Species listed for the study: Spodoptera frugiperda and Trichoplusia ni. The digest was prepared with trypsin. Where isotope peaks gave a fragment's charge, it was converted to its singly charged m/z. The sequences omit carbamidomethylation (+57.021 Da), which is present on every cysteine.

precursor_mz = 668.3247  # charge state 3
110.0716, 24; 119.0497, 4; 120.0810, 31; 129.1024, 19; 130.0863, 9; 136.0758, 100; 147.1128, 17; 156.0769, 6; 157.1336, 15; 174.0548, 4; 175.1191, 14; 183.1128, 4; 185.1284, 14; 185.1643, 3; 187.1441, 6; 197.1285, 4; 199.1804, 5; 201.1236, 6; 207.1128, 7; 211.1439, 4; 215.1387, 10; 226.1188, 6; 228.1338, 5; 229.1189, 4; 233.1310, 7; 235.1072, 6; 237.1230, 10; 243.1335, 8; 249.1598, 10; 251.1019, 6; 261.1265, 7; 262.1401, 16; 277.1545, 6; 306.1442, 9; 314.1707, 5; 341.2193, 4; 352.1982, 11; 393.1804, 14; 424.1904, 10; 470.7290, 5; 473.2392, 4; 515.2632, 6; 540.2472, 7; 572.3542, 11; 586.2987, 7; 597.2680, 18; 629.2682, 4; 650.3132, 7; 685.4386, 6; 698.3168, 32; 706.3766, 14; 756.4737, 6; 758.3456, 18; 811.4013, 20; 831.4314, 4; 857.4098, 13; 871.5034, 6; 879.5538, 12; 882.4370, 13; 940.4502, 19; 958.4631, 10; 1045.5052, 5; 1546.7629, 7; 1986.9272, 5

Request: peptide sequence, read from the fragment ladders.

Since the precursor at m/z 668.3247 has charge 3+, its neutral mass is 2001.952 Da.

Series: y; read from: C-terminus; start: water plus a proton (19.018):
y1 147.1128: +128.0950 = K
y2 262.1401: +115.0273 = D
y3 393.1804: +131.0403 = M
y4 540.2472: +147.0668 = F
y5 597.2680: +57.0208 = G
y6 698.3168: +101.0488 = T
y7 811.4013: +113.0845 = L/I
y8 882.4370: +71.0357 = A
y9 1045.5052: +163.0682 = Y
Taking the last y ion from MH+ leaves 957.45 = an unassigned stretch

The b-ion series, read from the N-terminus, with a start of 1.007 (one proton):
b2 215.1387: +214.1314 = a mass that would fit L/I + T
b3 352.1982: +137.0595 = H
b4 515.2632: +163.0650 = Y
b5 586.2987: +71.0355 = A
b7 758.3456: +172.0469 = a mass that would fit D + G
b8 857.4098: +99.0642 = V
b9 958.4631: +101.0533 = T

Sequence with mass gaps: [gap 214.1314]HYA[gap 172.0469]VTYALTGFMDK. Leu and Ile weigh the same, so both are written L.

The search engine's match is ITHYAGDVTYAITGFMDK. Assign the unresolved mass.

IT accounts for the 214.1314 gap (calc. 214.132).
GD accounts for the 172.0469 gap (calc. 172.048).
Peptide mass: 2001.951 Da (calculated).

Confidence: confident
Assigned peaks: 110.07 is H immonium, 120.08 is F immonium, 129.10 is y1-H2O, 130.09 is y1-NH3, 136.08 is Y immonium, 147.11 is y1, 157.13 is AI-CO internal, 183.11 is VT-H2O internal, 185.13 is AI internal, 187.14 is a2, 197.13 is b2-H2O, 201.12 is VT internal, 207.11 is YA-CO internal, 215.14 is b2, 235.11 is YA internal, 262.14 is y2, 306.14 is TGF internal, 352.20 is b3, 393.18 is y3, 470.73 is b9-H2O 2+, 515.26 is b4, 540.25 is y4, 586.30 is b5, 597.27 is y5, 698.32 is y6, 758.35 is b7, 811.40 is y7, 857.41 is b8, 882.44 is y8, 940.45 is b9-H2O, 958.46 is b9, 1045.51 is y9